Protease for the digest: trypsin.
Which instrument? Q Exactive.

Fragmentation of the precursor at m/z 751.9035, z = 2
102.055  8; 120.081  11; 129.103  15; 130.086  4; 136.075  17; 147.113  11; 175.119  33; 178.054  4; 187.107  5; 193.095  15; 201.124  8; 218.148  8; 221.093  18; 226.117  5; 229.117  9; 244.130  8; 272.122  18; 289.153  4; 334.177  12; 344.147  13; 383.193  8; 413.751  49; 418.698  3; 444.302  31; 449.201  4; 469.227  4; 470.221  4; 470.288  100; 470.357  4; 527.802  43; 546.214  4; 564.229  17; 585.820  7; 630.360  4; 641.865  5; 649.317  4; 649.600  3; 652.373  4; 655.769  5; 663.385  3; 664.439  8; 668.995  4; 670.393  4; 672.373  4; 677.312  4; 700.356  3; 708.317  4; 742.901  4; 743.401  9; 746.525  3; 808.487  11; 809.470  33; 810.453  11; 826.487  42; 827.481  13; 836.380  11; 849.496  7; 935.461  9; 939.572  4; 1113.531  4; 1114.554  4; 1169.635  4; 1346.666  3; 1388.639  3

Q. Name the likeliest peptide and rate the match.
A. GYLDDIPVADIRR
Probability correct: 99%
Next best: n/a

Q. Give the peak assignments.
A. {"136.075": "Y immonium", "175.119": "y1", "193.095": "a2", "201.124": "internal-LD-CO", "221.093": "b2", "229.117": "internal-LD", "334.177": "b3", "344.147": "internal-LDD", "383.193": "internal-PVAD", "413.751": "y7^2+", "444.302": "y3", "449.201": "b4", "470.288": "y8^2+", "527.802": "y9^2+", "546.214": "b5-H2O", "564.229": "b5", "630.360": "y5", "641.865": "y11^2+", "649.317": "a6", "652.373": "internal-PVADIR", "677.312": "b6", "742.901": "p-H2O^2+", "808.487": "y7-H2O", "809.470": "y7-NH3", "826.487": "y7", "939.572": "y8", "1169.635": "y10"}

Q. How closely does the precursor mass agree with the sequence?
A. That is an error of +2.4 ppm, since the calculated m/z is 751.9017.